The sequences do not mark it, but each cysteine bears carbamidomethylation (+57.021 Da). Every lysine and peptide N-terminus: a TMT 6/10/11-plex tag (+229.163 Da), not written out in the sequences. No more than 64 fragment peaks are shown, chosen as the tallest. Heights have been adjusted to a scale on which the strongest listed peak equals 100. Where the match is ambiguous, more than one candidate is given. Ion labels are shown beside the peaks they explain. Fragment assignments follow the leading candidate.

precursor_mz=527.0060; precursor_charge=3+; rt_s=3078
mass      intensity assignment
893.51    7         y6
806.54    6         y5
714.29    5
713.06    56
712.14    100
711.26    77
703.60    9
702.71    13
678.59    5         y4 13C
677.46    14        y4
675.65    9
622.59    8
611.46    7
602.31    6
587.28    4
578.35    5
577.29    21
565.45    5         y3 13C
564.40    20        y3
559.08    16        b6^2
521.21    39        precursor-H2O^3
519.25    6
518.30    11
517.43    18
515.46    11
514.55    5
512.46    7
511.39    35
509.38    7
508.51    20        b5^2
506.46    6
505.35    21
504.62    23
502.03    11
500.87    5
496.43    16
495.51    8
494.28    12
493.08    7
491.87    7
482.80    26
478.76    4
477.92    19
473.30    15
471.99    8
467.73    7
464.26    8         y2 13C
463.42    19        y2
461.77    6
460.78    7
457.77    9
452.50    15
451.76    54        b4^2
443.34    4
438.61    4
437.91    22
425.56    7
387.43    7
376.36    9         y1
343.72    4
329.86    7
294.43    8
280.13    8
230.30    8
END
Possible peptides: {"KVSELTSK": "99%"}
PTMs: only the fixed ones
Calculated monoisotopic mass: 1577.9961 Da
Precursor mass error: +0.0 ppm
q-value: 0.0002
From protein: Golgin subfamily A member 4 (GOLGA4, Q13439)

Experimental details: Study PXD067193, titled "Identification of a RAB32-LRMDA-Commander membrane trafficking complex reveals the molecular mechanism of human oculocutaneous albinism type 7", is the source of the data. Sample species: Homo sapiens. Sample details: material: GFP-trap pulldown from cultured cells; treatment: GFP-trap pull-down; method: TMT 10plex, high-pH fractionated, SPS-MS3, Proteome Discoverer result file. Enzyme used for proteolysis: trypsin. Ions fragmented via CID. MS2 resolution: low (0.5 m/z tolerance).